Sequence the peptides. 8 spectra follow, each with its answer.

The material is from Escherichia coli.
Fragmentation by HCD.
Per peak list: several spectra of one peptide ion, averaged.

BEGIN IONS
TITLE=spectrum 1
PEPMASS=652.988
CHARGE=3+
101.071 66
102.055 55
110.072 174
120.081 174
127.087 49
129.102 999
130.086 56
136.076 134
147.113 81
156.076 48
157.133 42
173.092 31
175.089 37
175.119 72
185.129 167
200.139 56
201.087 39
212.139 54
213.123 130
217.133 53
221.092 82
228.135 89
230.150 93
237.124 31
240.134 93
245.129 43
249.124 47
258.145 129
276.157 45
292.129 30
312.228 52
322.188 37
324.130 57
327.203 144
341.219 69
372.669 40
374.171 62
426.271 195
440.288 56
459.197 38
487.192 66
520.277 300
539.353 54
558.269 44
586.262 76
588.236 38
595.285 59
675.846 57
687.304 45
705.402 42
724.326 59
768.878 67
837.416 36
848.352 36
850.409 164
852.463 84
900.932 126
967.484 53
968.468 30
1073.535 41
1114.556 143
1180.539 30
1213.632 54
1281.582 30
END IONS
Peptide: (cam)-VTYGEHVFDFGKPFEK
Estimated probability: 99%
Identified fragments:
102.055 → E immonium
110.072 → H immonium
120.081 → F immonium
129.102 → a1
130.086 → y1-NH3
136.076 → Y immonium
147.113 → y1
217.133 → internal PF-CO
221.092 → internal YG
230.150 → a2
240.134 → b2-H2O
245.129 → internal PF
258.145 → b2
276.157 → y2
324.130 → internal GEH
372.669 → b6++
374.171 → internal PFE
487.192 → internal YGEH
520.277 → y4
675.846 → y11++
768.878 → y13++
850.409 → y14++
852.463 → y7
900.932 → y15++
967.484 → y8
1114.556 → y9
1213.632 → y10

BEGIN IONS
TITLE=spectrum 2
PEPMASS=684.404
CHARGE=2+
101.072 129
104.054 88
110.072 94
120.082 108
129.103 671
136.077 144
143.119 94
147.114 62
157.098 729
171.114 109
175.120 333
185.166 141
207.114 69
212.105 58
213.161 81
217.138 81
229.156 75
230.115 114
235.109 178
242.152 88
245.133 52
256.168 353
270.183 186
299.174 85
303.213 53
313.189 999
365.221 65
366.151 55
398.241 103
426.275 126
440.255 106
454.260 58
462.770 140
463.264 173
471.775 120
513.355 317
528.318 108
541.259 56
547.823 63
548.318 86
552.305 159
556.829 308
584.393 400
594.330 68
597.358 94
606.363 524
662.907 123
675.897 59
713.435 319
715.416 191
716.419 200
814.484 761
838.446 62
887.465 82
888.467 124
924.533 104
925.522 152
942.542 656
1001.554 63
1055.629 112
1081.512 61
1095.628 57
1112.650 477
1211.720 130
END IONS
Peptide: (cam)-VVGLQTEAPLKR
Estimated probability: 99%
Identified fragments:
101.072 → Q immonium
129.103 → a1
143.119 → internal GL-CO
157.098 → b1
171.114 → internal GL
175.120 → y1
212.105 → internal QT-H2O
230.115 → internal QT
242.152 → internal LQ
256.168 → b2
270.183 → internal VGL
299.174 → internal GLQ
303.213 → y2
313.189 → b3
398.241 → internal VGLQ
426.275 → b4
462.770 → y8-H2O++
463.264 → y8-NH3++
471.775 → y8++
513.355 → y4
528.318 → y9++
547.823 → y10-H2O++
548.318 → y10-NH3++
556.829 → y10++
584.393 → y5
597.358 → b11++
606.363 → y11++
675.897 → precursor-NH3++
713.435 → y6
814.484 → y7
924.533 → y8-H2O
925.522 → y8-NH3
942.542 → y8
1055.629 → y9
1095.628 → y10-NH3
1112.650 → y10
1211.720 → y11

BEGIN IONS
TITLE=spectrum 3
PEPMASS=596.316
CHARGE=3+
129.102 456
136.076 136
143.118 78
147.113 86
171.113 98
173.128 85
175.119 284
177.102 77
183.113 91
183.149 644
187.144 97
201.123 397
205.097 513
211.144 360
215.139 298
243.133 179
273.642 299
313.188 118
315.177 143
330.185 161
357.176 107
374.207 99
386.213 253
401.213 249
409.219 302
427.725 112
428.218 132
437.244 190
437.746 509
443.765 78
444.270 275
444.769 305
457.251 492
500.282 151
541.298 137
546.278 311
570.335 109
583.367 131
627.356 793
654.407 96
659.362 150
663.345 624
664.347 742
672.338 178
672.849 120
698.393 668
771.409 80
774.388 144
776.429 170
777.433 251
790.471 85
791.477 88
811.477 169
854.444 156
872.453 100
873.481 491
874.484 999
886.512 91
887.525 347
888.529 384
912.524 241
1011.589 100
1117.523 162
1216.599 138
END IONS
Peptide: IESLKVDDLDIHAYR
Estimated probability: 99%
Identified fragments:
136.076 → Y immonium
175.119 → y1
215.139 → a2
243.133 → b2
273.642 → y4++
330.185 → y5++
409.219 → y3
546.278 → y4
659.362 → y5
672.849 → y11++
774.388 → y6
1117.523 → y9
1216.599 → y10

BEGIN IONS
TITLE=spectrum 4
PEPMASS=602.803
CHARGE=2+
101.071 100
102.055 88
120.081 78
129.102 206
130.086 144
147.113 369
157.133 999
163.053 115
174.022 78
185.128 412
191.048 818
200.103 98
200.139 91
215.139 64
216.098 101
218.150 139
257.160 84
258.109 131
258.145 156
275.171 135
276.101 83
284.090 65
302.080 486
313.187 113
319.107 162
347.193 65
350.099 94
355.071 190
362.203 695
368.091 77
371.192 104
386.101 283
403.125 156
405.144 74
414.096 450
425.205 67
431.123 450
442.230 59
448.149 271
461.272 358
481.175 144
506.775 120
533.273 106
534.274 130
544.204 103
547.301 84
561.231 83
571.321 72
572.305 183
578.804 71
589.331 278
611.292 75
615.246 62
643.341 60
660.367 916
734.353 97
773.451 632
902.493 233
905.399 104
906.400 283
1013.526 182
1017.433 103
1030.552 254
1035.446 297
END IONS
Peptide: (carb)-MQELAQVSQK
Estimated probability: 99%
Identified fragments:
101.071 → Q immonium
102.055 → E immonium
129.102 → y1-H2O
130.086 → y1-NH3
147.113 → y1
257.160 → y2-H2O
258.145 → y2-NH3
275.171 → y2
313.187 → internal LAQ
362.203 → y3
371.192 → internal QEL
442.230 → internal QELA
461.272 → y4
506.775 → y9-H2O++
571.321 → y5-H2O
572.305 → y5-NH3
589.331 → y5
643.341 → y6-NH3
660.367 → y6
773.451 → y7
902.493 → y8
1013.526 → y9-NH3
1030.552 → y9

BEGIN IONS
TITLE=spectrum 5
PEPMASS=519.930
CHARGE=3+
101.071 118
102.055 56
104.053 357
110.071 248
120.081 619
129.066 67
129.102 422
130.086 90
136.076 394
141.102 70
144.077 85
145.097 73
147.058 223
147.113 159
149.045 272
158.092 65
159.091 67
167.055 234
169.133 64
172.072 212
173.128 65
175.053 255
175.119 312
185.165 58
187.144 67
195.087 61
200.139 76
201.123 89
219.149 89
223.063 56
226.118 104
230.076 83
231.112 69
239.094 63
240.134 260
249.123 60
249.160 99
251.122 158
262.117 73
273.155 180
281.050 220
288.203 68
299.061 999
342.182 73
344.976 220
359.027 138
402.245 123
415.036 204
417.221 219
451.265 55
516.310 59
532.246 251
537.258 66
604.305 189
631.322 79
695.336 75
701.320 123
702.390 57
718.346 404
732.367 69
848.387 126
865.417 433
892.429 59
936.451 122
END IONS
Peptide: (carb)-QVLTHGFTVDGQGR
Estimated probability: 99%
Identified fragments:
101.071 → Q immonium
110.071 → H immonium
120.081 → F immonium
144.077 → a1
158.092 → y1-NH3
172.072 → b1
175.119 → y1
417.221 → y4
451.265 → internal VLTH
532.246 → y5
537.258 → y10++
631.322 → y6
732.367 → y7
936.451 → y9

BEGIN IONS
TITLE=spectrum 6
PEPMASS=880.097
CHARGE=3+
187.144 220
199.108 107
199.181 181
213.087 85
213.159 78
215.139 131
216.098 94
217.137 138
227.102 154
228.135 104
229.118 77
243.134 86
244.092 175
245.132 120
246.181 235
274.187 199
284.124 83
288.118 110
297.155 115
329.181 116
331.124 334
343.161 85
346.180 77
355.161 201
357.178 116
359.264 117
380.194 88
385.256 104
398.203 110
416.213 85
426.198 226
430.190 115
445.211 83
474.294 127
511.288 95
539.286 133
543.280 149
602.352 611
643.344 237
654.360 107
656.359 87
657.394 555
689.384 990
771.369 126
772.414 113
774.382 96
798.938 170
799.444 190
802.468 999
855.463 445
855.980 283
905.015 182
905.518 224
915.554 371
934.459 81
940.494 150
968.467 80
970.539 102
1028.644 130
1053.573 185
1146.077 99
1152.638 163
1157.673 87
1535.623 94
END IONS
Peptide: TIC(cam)AGNVVTGEM(ox)CEELILSGADIVK
Estimated probability: 90%
Identified fragments:
187.144 → a2
215.139 → b2
216.098 → internal SGA
244.092 → internal GAD
246.181 → y2
288.118 → internal TGE
329.181 → internal LSGA
331.124 → internal SGAD
357.178 → internal GADI
359.264 → y3
474.294 → y4
602.352 → y6
689.384 → y7
802.468 → y8
915.554 → y9
1028.644 → y10
1157.673 → y11

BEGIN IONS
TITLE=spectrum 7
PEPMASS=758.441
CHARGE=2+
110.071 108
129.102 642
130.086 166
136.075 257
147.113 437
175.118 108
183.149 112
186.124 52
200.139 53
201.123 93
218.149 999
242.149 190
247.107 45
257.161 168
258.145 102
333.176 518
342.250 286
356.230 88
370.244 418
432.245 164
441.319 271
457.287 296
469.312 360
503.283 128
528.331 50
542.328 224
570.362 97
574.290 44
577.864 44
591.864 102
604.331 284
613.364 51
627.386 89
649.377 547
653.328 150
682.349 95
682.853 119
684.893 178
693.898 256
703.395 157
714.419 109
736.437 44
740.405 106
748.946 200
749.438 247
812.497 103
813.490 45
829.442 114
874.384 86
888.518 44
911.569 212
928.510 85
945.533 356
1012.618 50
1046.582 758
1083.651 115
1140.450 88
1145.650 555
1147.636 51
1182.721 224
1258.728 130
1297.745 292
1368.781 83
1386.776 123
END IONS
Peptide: KGAIVTGK(cm)VTAVDAK
Estimated probability: 99%
Identified fragments:
129.102 → y1-H2O
130.086 → y1-NH3
147.113 → y1
186.124 → b2
200.139 → y2-H2O
201.123 → y2-NH3
218.149 → y2
242.149 → internal GAI
257.161 → b3
258.145 → internal VTG
333.176 → y3
342.250 → a4
370.244 → b4
432.245 → y4
441.319 → a5
469.312 → b5
503.283 → y5
570.362 → b6
604.331 → y6
627.386 → b7
703.395 → y7
749.438 → precursor-H2O++
813.490 → b8
928.510 → y9-H2O

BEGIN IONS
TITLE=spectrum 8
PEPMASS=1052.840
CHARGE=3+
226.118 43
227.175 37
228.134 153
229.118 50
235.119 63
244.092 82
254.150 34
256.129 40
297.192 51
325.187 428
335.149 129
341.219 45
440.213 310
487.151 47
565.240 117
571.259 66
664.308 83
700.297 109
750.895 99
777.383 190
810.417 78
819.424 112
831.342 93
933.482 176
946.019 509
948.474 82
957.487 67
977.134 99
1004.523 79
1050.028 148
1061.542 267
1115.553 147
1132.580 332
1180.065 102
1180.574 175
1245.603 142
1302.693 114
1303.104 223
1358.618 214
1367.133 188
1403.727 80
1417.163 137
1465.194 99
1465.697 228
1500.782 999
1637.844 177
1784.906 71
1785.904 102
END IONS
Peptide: AGVPVQDMEMWQFHPTGIAGAGVLVTEGCR
Estimated probability: 99%
Identified fragments:
228.134 → b3
235.119 → internal HP
244.092 → internal QD
254.150 → internal GVP
256.129 → internal PTG
297.192 → a4
325.187 → b4
335.149 → y3
341.219 → internal AGVL
440.213 → internal PVQD
565.240 → y5
571.259 → internal PVQDM
664.308 → y6
700.297 → internal PVQDME
750.895 → y16++
810.417 → y17-H2O++
819.424 → y17++
933.482 → y9
948.474 → y19-NH3++
977.134 → y27+++
1004.523 → y10
1050.028 → y20++
1061.542 → y11
1115.553 → y21++
1132.580 → y12
1180.065 → y22++
1180.574 → y22++ iso1
1302.693 → y14
1303.104 → y24++
1358.618 → y25-NH3++
1367.133 → y25++
1403.727 → y15
1465.194 → y27++
1465.697 → y27++ iso1
1500.782 → y16
1637.844 → y17
1784.906 → y18
1785.904 → y18 iso1